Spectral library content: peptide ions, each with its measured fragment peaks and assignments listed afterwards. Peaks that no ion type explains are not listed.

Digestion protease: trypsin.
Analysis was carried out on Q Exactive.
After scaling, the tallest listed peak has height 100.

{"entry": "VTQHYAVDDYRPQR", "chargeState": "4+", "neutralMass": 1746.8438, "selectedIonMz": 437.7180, "moz": [136.076, 143.118, 158.092, 171.113, 173.129, 175.119, 201.124, 207.113, 226.119, 230.114, 235.107, 254.162, 273.135, 301.129, 320.172, 330.128, 349.162, 351.692, 360.201, 367.174, 372.167, 383.206, 400.231, 417.717, 473.895, 474.231, 524.764, 545.280, 560.281, 641.814, 710.341, 719.396, 932.419, 1102.535], "int": [20, 2, 2, 1, 7, 16, 2, 2, 1, 5, 3, 1, 8, 14, 3, 1, 4, 2, 100, 9, 2, 2, 17, 12, 6, 8, 6, 2, 23, 35, 14, 2, 3, 2], "label": ["imm(Y)", "AV-CO internal", "y_1-NH3", "AV internal", "a_2", "y_1", "b_2", "YA-CO internal", "PQ internal", "TQ internal", "YA internal", "RP internal", "HY-CO internal", "HY internal", "YR internal", "VDD internal", "TQH-H2O internal", "y_5-NH3^2", "y_5^2", "TQH internal", "HYA internal", "y_3-NH3", "y_3", "y_6^2", "y_11^3", "y_11^3 iso1", "y_8^2", "YRPQ internal", "y_9^2", "y_10^2", "y_11^2", "y_5", "y_7-NH3", "y_9-NH3"]}
P(correct): 99%